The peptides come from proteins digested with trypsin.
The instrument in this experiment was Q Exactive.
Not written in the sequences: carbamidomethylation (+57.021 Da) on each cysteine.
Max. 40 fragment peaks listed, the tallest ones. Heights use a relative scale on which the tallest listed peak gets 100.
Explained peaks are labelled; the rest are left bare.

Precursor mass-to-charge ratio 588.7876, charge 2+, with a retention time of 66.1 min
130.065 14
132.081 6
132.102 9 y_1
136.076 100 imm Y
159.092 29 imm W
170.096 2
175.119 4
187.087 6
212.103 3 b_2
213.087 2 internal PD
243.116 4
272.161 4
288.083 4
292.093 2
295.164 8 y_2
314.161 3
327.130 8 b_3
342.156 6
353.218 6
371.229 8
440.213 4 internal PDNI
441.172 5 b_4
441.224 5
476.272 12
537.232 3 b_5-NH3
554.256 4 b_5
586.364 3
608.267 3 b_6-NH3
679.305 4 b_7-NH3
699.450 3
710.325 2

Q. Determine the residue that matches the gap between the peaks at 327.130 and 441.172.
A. Gap 114.042: asparagine (N), residue mass 114.043.

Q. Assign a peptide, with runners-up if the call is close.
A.
#1 NPDNIAAWYL - 99%